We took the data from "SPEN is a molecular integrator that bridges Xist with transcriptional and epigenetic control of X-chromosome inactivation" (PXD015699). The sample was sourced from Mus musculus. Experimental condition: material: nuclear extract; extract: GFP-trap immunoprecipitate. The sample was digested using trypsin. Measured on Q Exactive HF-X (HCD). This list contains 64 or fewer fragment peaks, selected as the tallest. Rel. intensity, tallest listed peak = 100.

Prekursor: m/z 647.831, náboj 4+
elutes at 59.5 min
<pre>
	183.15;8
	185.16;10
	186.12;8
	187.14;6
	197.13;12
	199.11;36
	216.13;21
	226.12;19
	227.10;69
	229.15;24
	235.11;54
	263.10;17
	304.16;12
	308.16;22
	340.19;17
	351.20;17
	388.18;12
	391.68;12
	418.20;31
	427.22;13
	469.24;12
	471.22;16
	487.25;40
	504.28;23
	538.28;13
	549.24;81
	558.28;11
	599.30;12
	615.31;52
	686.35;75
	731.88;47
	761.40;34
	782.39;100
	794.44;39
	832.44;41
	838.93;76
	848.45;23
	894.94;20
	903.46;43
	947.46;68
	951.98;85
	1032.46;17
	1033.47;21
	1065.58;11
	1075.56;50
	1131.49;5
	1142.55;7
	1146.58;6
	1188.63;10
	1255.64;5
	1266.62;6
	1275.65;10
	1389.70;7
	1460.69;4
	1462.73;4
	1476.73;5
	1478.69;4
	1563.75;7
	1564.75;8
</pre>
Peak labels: 304.16 (y2) | 418.20 (y3) | 549.24 (y4) | 761.40 (y6) | 832.44 (y7) | 947.46 (y8) | 1075.56 (y9) | 538.28 (y9++) | 1188.63 (y10) | 1275.65 (y11) | 1389.70 (y12) | 1476.73 (y13) | 782.39 (y14++) | 838.93 (y15++) | 903.46 (y16++) | 951.98 (y17++) | 388.18 (b4) | 487.25 (b5) | 615.31 (b6) | 308.16 (b6++) | 686.35 (b7) | 894.94 (y16-NH3++) | 226.12 (b2-H2O) | 227.10 (b2-NH3) | 469.24 (b5-H2O) | 216.13 (a2) | 186.12 (int. KG) | 340.19 (int. PEI) | 427.22 (int. PEIS)
Best match: DKGSVQAPEISSNSIKDALVMNER [0.99]
Modified residues: none
Molecular formula: C107H182N32O40S
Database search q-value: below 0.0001
Taxon: Mus musculus
Precursor neutral mass: 2587.295 Da